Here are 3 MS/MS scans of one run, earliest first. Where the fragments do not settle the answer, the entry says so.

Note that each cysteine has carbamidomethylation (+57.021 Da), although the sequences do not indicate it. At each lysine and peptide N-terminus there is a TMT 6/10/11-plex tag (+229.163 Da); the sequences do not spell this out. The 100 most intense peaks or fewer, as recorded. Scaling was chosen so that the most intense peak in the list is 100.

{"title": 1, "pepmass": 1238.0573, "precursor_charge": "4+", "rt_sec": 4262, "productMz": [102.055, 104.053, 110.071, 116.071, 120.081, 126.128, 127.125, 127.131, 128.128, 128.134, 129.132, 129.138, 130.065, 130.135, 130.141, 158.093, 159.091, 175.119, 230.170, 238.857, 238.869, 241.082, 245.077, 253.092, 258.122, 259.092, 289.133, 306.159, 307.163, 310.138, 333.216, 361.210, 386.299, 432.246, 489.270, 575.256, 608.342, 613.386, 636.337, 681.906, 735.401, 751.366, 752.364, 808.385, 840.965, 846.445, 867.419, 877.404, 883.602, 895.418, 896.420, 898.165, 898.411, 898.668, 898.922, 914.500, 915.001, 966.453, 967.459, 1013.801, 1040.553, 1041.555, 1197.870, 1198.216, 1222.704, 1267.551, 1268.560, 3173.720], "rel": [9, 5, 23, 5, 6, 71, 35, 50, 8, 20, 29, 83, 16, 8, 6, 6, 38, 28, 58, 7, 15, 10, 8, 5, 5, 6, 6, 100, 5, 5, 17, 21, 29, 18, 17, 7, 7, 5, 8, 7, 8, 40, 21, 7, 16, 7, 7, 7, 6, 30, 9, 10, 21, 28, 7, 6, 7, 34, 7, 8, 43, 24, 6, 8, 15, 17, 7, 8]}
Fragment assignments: y1 +R = 175.119, y2 +M = 306.159, y8 = 846.445, y10 +PP = 1040.553, y14^2+ = 840.965, y15^2+ +F = 914.500, b1 +M = 361.210, b2 +A = 432.246, b3 +G = 489.270, b4 +F = 636.337, b5 +D = 751.366, b6 +G = 808.385, b7 +S = 895.418, b8 +A = 966.453, b10 +WD = 1267.551, y1-NH3 = 158.093, y2-NH3 = 289.133, b7-H2O = 877.404, a1 = 333.216, a4 = 608.342, a7 = 867.419, int EE-H2O = 241.082, int DE = 245.077, int DH = 253.092, int AW = 258.122, int EE = 259.092, int PPD = 310.138, int PPDHQ = 575.256, immonium E = 102.055, immonium M = 104.053, immonium H = 110.071, immonium F = 120.081, immonium W = 159.091, whole tag = 230.170, reporter = 126.128, reporter = 127.125, reporter = 127.131, reporter = 128.128, reporter = 128.134, reporter = 129.132, reporter = 129.138, reporter = 130.135, reporter = 130.141, y2 iso1 = 307.163, b5 iso1 = 752.364, b7 iso1 = 896.420, y15^2+ iso1 = 915.001, b8 iso1 = 967.459, y10 iso1 = 1041.555, b10 iso1 = 1268.560
First choice: MAGFDGSAWDEEEEEPPDHQYY(ph)NDFPGKEPPLGGVVDMR
Match confidence: 45%
Other contenders: MAGFDGSAWDEEEEEPPDHQY(ph)YNDFPGKEPPLGGVVDMR - 45%
Localization is not certain.

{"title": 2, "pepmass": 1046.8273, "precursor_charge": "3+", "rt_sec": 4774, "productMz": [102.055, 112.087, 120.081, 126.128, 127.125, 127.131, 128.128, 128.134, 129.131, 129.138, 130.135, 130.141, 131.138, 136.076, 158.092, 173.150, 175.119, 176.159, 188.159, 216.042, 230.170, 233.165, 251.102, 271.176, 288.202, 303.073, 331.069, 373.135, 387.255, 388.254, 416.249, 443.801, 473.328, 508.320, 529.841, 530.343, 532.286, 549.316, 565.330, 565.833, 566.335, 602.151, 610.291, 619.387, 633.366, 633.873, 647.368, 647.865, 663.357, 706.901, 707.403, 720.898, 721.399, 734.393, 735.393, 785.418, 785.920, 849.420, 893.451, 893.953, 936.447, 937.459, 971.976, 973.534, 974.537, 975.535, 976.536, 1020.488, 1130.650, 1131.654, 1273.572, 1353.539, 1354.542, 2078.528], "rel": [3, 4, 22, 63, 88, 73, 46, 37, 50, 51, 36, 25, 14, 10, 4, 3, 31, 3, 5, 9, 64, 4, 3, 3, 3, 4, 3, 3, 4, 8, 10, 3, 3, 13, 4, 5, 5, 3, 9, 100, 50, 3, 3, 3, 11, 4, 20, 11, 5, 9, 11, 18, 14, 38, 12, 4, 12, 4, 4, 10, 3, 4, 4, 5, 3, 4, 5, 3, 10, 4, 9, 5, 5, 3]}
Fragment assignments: y1 +R = 175.119, y2 +I = 288.202, y4 +NF = 549.316, y5 +N = 663.357, y6 +A = 734.393, y7 +D = 849.420, y8 +S = 936.447, y11 +SSY(ph) = 1353.539, b1 +W = 416.249, b2^2+ +K = 387.255, b3^2+ +L = 443.801, b4^2+ +E = 508.320, b5 +D = 1130.650, b5^2+ = 565.833, b6^2+ +Y = 647.368, b7^2+ +F = 720.898, b8^2+ +E = 785.418, b10^2+ +TD = 893.451, y1-NH3 = 158.092, y2-NH3 = 271.176, y4-NH3 = 532.286, b12-NH3^2+ = 971.976, a1 = 388.254, int SY(ph)-CO = 303.073, int SY(ph) = 331.069, immonium E = 102.055, immonium R-NH3 = 112.087, immonium F = 120.081, immonium Y = 136.076, immonium Y(ph) = 216.042, whole tag = 230.170, reporter = 126.128, reporter = 127.125, reporter = 127.131, reporter = 128.128, reporter = 128.134, reporter = 129.131, reporter = 129.138, reporter = 130.135, reporter = 130.141, reporter = 131.138, b5^2+ iso1 = 566.335, b6^2+ iso1 = 647.865, b7^2+ iso1 = 721.399, y6 iso1 = 735.393, b5 iso1 = 1131.654, y11 iso1 = 1354.542
First choice: WKLEDYFETDSSY(ph)SDANNFIR
Match confidence: 85%
Other contenders: WKLEDYFETDSS(ph)YSDANNFIR - 5%; WKLEDYFETDS(ph)SYSDANNFIR - 5%
Localization is not certain.

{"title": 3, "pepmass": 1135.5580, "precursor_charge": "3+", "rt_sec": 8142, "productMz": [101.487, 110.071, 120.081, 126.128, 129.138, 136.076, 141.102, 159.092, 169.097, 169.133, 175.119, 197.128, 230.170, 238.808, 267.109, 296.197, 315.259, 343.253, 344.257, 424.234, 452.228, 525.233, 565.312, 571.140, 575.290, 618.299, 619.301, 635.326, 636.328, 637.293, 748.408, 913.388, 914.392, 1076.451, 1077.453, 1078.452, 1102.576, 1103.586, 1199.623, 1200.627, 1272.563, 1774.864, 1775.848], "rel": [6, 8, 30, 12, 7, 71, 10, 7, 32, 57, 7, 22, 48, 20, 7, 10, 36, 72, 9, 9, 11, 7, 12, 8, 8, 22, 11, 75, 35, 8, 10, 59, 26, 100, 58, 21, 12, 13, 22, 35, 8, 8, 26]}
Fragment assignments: y1 +R = 175.119, y5 = 635.326, y6 +I = 748.408, y9 +PAW = 1102.576, y10 +P = 1199.623, b1 +I = 343.253, b5 = 913.388, b6 +Y = 1076.451, b8 +PV = 1272.563, y5-NH3 = 618.299, a1 = 315.259, int PA-CO = 141.102, int PA = 169.097, int PV-CO = 169.133, int PV = 197.128, int HE = 267.109, int PVV = 296.197, int PPAW = 452.228, int PPAWI = 565.312, int PY(ph)DD = 571.140, immonium H = 110.071, immonium F = 120.081, immonium Y = 136.076, immonium W = 159.092, whole tag = 230.170, reporter = 126.128, reporter = 129.138, b1 iso1 = 344.257, y5-NH3 iso1 = 619.301, y5 iso1 = 636.328, b5 iso1 = 914.392, b6 iso1 = 1077.453, b6 iso2 = 1078.452, y9 iso1 = 1103.586
First choice: IPY(ph)DDYPVVFLPAYENPPAWIPPHER
Match confidence: 90%

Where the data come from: The sample was taken from Homo sapiens. Tryptic digestion, phosphotyrosine immunoprecipitation followed by IMAC enrichment; label-free LC-MS/MS on a Q Exactive. Peptides were produced with trypsin as the protease. Data were collected with HCD fragmentation on Q Exactive.